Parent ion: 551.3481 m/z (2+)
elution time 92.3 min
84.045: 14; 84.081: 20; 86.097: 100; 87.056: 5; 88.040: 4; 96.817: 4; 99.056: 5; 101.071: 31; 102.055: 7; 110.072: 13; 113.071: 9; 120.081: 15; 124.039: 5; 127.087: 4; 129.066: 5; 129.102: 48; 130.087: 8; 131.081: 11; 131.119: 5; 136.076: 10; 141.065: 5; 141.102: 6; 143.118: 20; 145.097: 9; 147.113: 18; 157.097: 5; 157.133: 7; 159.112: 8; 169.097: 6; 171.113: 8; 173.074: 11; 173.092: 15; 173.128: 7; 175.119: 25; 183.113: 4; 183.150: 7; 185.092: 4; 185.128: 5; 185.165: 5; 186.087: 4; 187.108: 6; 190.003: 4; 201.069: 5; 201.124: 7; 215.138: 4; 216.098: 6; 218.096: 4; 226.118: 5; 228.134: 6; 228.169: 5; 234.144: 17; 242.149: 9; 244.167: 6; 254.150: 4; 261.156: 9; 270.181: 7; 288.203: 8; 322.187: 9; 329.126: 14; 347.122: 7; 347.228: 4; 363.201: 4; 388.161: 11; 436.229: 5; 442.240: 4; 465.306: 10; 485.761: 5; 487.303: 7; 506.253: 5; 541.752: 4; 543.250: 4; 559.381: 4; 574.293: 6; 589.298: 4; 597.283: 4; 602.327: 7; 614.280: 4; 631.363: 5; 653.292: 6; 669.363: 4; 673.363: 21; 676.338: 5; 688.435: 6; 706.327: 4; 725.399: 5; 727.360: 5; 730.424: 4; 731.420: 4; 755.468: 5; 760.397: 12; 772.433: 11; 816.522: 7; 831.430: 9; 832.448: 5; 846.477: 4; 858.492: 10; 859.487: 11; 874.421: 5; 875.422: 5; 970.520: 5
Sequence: TALKEVLISK, firm
Formula: C50H92N12O15
Calculated monoisotopic mass: 1100.6805 Da
Explained intensity: 32%
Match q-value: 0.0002
Order not shown by the fragments: T1-A2, K4-E5, V6-L7
Fragment ions:
| m/z | ion |
|---|---|
| 84.045 | imm(E-18) |
| 84.081 | imm(K-17) |
| 86.097 | imm(L/I) |
| 102.055 | imm(E) |
| 129.102 | y1-18 |
| 130.087 | y1-17 |
| 145.097 | a2 |
| 147.113 | y1 |
| 173.092 | b2 |
| 234.144 | y2 |
| 347.228 | y3 |
| 465.306 | y8^2 |
| 559.381 | y5 |
| 755.468 | b7 |
| 816.522 | y7 |

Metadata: Conditions of this sample: organism: Synechococcus; treatment: uninfected. Enzyme used for proteolysis: trypsin. Tandem mass spectra were obtained on Q Exactive by means of HCD fragmentation.